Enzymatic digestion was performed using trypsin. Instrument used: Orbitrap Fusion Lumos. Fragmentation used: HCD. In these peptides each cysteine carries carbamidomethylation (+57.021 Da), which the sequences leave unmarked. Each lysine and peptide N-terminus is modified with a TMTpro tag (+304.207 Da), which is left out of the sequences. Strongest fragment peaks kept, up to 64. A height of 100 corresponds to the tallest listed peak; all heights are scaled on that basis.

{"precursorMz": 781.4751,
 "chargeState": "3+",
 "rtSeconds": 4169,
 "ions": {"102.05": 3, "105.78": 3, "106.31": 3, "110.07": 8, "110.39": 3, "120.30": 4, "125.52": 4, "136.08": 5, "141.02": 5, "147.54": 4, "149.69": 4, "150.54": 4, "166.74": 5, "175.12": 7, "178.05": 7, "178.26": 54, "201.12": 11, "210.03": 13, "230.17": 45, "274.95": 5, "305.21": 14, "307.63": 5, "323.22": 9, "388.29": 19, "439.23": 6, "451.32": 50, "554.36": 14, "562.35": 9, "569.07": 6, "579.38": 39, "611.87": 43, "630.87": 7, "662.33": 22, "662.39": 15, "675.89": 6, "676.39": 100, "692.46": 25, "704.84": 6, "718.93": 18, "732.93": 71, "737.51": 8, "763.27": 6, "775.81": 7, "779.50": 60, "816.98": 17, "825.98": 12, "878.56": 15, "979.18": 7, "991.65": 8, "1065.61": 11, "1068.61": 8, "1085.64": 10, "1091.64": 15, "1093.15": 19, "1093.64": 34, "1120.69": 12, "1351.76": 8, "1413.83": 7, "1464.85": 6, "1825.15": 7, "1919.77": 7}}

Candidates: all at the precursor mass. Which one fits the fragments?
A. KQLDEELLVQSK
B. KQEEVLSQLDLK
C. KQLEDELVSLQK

C (KQLEDELVSLQK). b and y ions that find a matching peak: 10 for A, 4 for B and 15 for C.

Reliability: very high, 99%
Peak labels:
  676.39 b6++
  732.93 b7++
  779.50 y4
  451.32 y1
  611.87 b5++
  579.38 y2
  692.46 y3
  816.98 b9-H2O++
  878.56 y5
  554.36 b4++
  305.21 intact tag
  825.98 b9++
  1120.69 y7
  201.12 int(SL)
  562.35 y2-NH3
  737.51 b1
  991.65 y6
  1351.76 b6
  1464.85 b7
  102.05 imm E